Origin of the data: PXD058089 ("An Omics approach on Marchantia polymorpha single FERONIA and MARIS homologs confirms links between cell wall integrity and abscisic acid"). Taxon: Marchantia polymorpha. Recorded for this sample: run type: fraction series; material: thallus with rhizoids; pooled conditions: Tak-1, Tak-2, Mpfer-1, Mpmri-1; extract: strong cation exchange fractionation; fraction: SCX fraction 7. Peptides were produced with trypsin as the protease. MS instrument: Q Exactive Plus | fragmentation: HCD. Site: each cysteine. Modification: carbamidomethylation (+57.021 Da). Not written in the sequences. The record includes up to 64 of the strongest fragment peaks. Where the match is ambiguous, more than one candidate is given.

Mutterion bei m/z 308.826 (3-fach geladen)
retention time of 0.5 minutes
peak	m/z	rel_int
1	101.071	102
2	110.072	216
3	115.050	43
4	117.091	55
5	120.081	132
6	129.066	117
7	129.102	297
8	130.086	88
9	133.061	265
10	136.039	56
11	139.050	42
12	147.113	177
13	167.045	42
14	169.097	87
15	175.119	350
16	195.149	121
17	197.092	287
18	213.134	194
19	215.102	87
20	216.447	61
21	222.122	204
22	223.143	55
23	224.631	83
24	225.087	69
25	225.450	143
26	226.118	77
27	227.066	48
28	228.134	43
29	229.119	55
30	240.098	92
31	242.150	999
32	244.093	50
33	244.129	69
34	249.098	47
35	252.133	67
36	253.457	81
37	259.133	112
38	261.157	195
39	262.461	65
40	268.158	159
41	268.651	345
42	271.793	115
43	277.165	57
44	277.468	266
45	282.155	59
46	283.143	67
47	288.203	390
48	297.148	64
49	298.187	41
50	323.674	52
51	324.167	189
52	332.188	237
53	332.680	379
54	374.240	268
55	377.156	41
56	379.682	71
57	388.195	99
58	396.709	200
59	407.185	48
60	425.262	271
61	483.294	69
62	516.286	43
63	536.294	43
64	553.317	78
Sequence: DQQQHLR
Match confidence: 0.95
Modified residues: none | Elemental formula: C37H61N15O13 | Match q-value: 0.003
Annotated peaks: 175.119 -> y1, 288.203 -> y2, 425.262 -> y3, 213.134 -> y3^2, 553.317 -> y4, 277.165 -> y4^2, 244.093 -> b2, 536.294 -> y4-NH3, 268.651 -> y4-NH3^2, 332.680 -> y5-NH3^2, 396.709 -> y6-NH3^2, 227.066 -> b2-NH3, 101.071 -> imm Q, 110.072 -> imm H